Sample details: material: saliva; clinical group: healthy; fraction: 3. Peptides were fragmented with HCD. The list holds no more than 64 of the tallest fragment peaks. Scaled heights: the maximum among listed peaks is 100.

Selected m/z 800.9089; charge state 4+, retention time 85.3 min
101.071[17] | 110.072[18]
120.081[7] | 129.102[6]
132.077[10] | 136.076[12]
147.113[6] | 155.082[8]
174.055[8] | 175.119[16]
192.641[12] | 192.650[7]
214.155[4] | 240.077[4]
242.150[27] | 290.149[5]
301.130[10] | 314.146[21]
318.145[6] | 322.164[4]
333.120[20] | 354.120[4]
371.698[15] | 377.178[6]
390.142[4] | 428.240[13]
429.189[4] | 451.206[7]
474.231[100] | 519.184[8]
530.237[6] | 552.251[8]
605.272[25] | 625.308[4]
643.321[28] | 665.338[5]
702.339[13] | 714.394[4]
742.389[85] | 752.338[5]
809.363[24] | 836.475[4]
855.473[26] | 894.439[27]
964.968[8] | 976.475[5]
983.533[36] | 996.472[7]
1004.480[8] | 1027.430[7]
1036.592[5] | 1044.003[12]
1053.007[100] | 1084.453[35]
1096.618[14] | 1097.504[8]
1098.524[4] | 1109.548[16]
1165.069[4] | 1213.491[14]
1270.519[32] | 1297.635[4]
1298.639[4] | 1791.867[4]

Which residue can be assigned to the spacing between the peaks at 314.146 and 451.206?
Gap: 137.060 | Match: histidine (H) | Residue mass: 137.059

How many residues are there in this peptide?
Its length is 28 residues.

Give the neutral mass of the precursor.
From (m/z − 1.00728) × 4 we get 3199.606 Da.

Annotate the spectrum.
y3 +HGT at 314.15, y4 +H at 451.21, y5 +T at 552.25, y6 +I at 665.34, y9 +TTE at 996.47, y12 +TVT at 1297.64, y16(2+) at 894.44, y18(2+) +GY at 1004.48, y19(2+) +P at 1053.01, y19(3+) at 702.34, y20(2+) +L at 1109.55, b2 +HY at 301.13, b3 +Q at 429.19, b4 +T at 530.24, b5 +L at 643.32, b5(2+) at 322.16, b6 +V at 742.39, b6(2+) at 371.70, b7 +I at 855.47, b7(2+) at 428.24, b8 +Q at 983.53, b9 +L at 1096.62, y19-H2O(2+) at 1044.00, y21-NH3(2+) at 1165.07, b5-H2O at 625.31, a6 at 714.39, int. PG at 155.08, int. IQ-CO at 214.16, int. IQ at 242.15, int. PGY at 318.15, immonium Q at 101.07, immonium H at 110.07, immonium Y at 136.08, y12 isotope at 1298.64

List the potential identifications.
HYQTLVIQLPGYPQHQTVTTTEITHHGT 0.99

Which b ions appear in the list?
b2, b3, b4, b5, b6, b7, b8 and b9.

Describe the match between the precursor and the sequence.
That is an error of +0.4 ppm, since the calculated m/z is 800.9085.

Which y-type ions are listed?
y3, y4, y5, y6, y9, y12, y16, y18, y19 and y20.